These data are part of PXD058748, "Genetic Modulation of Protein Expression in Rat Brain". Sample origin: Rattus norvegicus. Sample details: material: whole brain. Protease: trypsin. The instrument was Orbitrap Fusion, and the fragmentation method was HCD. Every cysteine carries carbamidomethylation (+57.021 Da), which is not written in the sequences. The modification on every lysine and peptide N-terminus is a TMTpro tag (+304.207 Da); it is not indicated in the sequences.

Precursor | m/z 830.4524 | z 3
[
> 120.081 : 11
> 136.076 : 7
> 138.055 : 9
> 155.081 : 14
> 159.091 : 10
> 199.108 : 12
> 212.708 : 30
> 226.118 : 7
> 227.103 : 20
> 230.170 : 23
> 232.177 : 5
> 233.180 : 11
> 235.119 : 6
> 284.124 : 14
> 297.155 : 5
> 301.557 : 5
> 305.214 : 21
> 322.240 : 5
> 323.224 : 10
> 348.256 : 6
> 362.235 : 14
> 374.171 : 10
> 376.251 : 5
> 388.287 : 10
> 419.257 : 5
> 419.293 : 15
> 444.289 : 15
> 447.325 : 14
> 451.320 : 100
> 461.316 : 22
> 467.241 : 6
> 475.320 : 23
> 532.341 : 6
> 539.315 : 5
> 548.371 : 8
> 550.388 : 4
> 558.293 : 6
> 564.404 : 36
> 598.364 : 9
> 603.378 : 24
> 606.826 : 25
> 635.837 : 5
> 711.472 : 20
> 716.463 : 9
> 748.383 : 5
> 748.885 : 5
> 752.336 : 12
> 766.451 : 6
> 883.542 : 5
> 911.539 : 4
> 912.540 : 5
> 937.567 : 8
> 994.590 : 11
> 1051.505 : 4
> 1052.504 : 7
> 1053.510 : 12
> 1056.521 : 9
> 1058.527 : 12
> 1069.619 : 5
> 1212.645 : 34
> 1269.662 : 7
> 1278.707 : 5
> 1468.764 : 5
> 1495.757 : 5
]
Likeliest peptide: RPGPAQWDGPEGPEFLK
Chance of being right: 99%
Molecular formula: C102[13C]14H175N25[15N]4O31
Precursor mass error: -0.2 ppm
Intensity explained: 49%
Cleavages seen: 9 of 16
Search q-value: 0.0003
Protein match: FLYWCH-type zinc finger-containing protein 1 (Flywch1, F7FDF2)
Residues: 455-471
Assigned peaks: 120.081 Imm-F | 159.091 Imm-W | 226.118 int(GPA) | 284.124 int(GPE) | 297.155 int(PAQ) | 305.214 whole tag | 374.171 int(PEF) | 451.320 y1 | 461.316 b1 | 564.404 y2 | 598.364 b3-NH3 | 606.826 b8^2+ | 711.472 y3 | 748.383 b11^2+ | 748.885 b11^2+ isotope | 766.451 b5-NH3 | 883.542 a6 | 911.539 b6 | 912.540 b6 isotope | 937.567 y5 | 994.590 y6 | 1212.645 b8 | 1269.662 b9 | 1495.757 b11